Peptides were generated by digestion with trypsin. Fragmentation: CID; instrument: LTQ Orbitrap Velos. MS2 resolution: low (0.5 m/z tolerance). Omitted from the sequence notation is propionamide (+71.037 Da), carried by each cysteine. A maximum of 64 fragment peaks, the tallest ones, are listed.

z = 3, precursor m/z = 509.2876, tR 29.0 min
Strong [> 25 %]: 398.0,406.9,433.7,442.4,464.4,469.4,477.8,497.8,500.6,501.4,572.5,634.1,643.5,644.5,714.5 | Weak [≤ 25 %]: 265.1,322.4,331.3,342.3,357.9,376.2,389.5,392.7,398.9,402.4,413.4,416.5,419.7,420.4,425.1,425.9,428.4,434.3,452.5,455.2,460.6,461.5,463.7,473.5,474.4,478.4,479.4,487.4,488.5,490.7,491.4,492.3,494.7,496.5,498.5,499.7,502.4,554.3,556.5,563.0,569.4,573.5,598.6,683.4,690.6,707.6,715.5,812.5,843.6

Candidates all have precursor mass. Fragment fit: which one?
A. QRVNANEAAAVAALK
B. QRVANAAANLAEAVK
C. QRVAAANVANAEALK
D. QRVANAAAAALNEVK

A. Matched b and y ions by option: 22 for A, 4 for B, 8 for C and 4 for D.

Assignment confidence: 0.99
Identified fragments: y7(2+) at 322.4, y3 at 331.3, b6(2+) at 342.3, y8(2+) at 357.9, y4 at 402.4, b7(2+) at 406.9, y9-H2O(2+) at 413.4, b8(2+) at 442.4, b9(2+) at 477.8, b4 at 498.5, y5 at 501.4, y5+i at 502.4, b11(2+) or y12-H2O(2+) at 563.0, b5 at 569.4, y6 at 572.5, y6+i at 573.5, b12(2+) at 598.6, b13(2+) at 634.1, y7 at 643.5, y7+i at 644.5, b6 at 683.4, b14(2+) or y14-H2O(2+) at 690.6, y8 at 714.5, y8+i at 715.5, b7 at 812.5, y9 at 843.6